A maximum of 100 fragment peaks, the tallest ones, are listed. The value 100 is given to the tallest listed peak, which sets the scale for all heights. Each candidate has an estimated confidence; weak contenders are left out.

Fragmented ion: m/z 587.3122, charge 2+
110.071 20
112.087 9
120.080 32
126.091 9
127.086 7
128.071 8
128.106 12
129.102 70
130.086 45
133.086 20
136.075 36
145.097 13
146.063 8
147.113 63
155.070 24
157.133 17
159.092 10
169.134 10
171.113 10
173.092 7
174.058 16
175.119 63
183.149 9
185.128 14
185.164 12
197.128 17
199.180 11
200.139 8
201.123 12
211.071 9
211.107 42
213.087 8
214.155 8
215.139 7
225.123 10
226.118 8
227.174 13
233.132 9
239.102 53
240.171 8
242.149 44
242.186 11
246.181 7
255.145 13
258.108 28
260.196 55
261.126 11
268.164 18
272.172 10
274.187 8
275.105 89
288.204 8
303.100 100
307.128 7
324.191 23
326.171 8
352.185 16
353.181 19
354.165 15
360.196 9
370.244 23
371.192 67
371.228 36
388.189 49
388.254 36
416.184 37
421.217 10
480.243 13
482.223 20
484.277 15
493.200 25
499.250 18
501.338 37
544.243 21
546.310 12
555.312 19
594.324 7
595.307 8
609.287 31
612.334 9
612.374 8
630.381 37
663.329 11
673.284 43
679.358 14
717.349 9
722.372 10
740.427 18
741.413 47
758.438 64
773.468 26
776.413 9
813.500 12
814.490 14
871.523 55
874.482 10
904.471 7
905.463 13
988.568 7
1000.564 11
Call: [+42.0106]-MEIQEIQLK
Confidence: possible, 50%
Competing matches: [+42.0106]-MELQEIQLK (possible, 50%)
I/L variants: identical fragment masses.
Precursor neutral mass: 1172.610 Da
Fragment matches (first sequence): 129.102 -> y1-H2O, 130.086 -> y1-NH3, 146.063 -> a1, 147.113 -> y1, 174.058 -> b1, 242.186 -> y2-H2O, 260.196 -> y2, 275.105 -> a2, 303.100 -> b2, 353.181 -> internal EIQ-H2O, 370.244 -> y3-H2O, 371.192 -> internal EIQ, 371.228 -> y3-NH3, 388.189 -> a3, 388.254 -> y3, 416.184 -> b3, 484.277 -> internal IQEI, 499.250 -> internal QEIQ, 501.338 -> y4, 544.243 -> b4, 612.374 -> y5-H2O, 630.381 -> y5, 673.284 -> b5, 740.427 -> y6-H2O, 741.413 -> y6-NH3, 758.438 -> y6, 871.523 -> y7, 1000.564 -> y8

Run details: This one is from Homo sapiens. Sample conditions: clinical group: histologically normal; time: adult; material: testis; extract: SDS-PAGE gel protein fractionation; method: gel fractionation, LTQ Orbitrap Elite; fraction: 17. Protease for the digest: trypsin. Peptides were fragmented with HCD.